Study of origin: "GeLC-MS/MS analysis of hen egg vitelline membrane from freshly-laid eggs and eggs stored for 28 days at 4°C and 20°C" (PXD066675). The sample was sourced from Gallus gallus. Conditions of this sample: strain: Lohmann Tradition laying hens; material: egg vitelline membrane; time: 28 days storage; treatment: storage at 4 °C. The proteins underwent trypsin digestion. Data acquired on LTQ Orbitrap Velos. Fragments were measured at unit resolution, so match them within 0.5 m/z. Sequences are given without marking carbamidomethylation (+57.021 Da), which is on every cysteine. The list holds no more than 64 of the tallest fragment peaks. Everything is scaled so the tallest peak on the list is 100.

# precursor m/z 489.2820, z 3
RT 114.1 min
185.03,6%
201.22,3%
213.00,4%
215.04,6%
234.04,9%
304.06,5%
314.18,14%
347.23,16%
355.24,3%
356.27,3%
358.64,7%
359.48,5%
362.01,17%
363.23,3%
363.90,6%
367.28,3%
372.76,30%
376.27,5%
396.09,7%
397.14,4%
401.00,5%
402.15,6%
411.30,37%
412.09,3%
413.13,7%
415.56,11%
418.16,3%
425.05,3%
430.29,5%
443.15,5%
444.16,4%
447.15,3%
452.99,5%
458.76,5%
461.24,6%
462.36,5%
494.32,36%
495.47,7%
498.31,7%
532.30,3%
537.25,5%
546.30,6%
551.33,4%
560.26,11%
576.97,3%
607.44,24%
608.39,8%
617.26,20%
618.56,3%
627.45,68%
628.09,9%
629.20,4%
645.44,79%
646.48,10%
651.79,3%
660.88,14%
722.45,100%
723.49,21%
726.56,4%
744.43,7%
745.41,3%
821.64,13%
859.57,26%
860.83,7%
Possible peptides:
1) VITPSFVDIFISK, 0.99
Mods: none | Elemental formula: C71H112N14O19 | Calculated monoisotopic mass: 1464.8228 Da | Precursor error: +0.9 ppm | Matched intensity: 74% | Backbone bonds with an ion: 9 of 12
Ion assignments:
185.03,6% "?"
201.22,3% "?"
213.00,4% "?"
215.04,6% "?"
234.04,9% "y(2)"
304.06,5% "?"
314.18,14% "b(3) or b(6)-H2O++"
347.23,16% "y(3)"
355.24,3% "?"
356.27,3% "?"
358.64,7% "?"
359.48,5% "?"
362.01,17% "y(6)++"
363.23,3% "?"
363.90,6% "?"
367.28,3% "?"
372.76,30% "b(7)++"
376.27,5% "?"
396.09,7% "?"
397.14,4% "?"
401.00,5% "?"
402.15,6% "?"
411.30,37% "b(4) or y(7)++"
412.09,3% "?"
413.13,7% "?"
415.56,11% "?"
418.16,3% "?"
425.05,3% "?"
430.29,5% "b(8)++"
443.15,5% "?"
444.16,4% "?"
447.15,3% "?"
452.99,5% "?"
458.76,5% "?"
461.24,6% "?"
462.36,5% "?"
494.32,36% "y(4)"
495.47,7% "y(4) isotope"
498.31,7% "b(5)"
532.30,3% "?"
537.25,5% "?"
546.30,6% "?"
551.33,4% "?"
560.26,11% "b(10)++"
576.97,3% "y(10)++"
607.44,24% "y(5)"
608.39,8% "y(5) isotope"
617.26,20% "b(11)++"
618.56,3% "?"
627.45,68% "y(11)++"
628.09,9% "?"
629.20,4% "?"
645.44,79% "b(6)"
646.48,10% "b(6) isotope"
651.79,3% "?"
660.88,14% "?"
722.45,100% "y(6)"
723.49,21% "y(6) isotope"
726.56,4% "?"
744.43,7% "b(7)"
745.41,3% "b(7) isotope"
821.64,13% "y(7)"
859.57,26% "b(8)"
860.83,7% "?"